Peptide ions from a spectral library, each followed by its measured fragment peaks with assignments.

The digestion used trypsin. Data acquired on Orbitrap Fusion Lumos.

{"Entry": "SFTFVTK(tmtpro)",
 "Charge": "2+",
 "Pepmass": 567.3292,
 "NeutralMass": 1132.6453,
 "msms": [[120.08, 11, "immonium F"], [203.12, 3], [207.11, 34, "a2"], [219.15, 7], [221.13, 19, "internal FT-CO"], [226.82, 17], [230.17, 4], [231.11, 5, "internal FT-H2O"], [233.18, 3], [235.11, 23, "b2"], [249.12, 17, "internal FT"], [305.21, 8, "cleaved tag"], [318.14, 39, "b3-H2O"], [326.17, 3], [327.72, 3], [336.15, 22, "b3"], [348.19, 3, "internal TFV"], [376.29, 6], [378.18, 3], [388.29, 3], [392.25, 4], [404.28, 24], [417.21, 2], [418.30, 5], [420.19, 2], [437.22, 8], [450.32, 2], [451.32, 41, "y1"], [465.21, 9, "b4-H2O"], [483.22, 2, "b4"], [508.34, 5], [517.37, 7], [534.36, 3, "y2-H2O"], [539.35, 6], [552.37, 100, "y2"], [555.31, 9], [574.39, 4], [600.39, 1], [633.43, 2, "y3-H2O"], [638.85, 1], [651.44, 43, "y3"], [716.40, 3], [743.48, 1], [745.49, 1], [761.49, 1], [769.92, 2], [771.42, 2], [772.43, 3], [798.50, 12, "y4"], [831.43, 2], [879.47, 1], [880.47, 6], [899.55, 4, "y5"], [944.51, 2]]}
Confidence in the match: high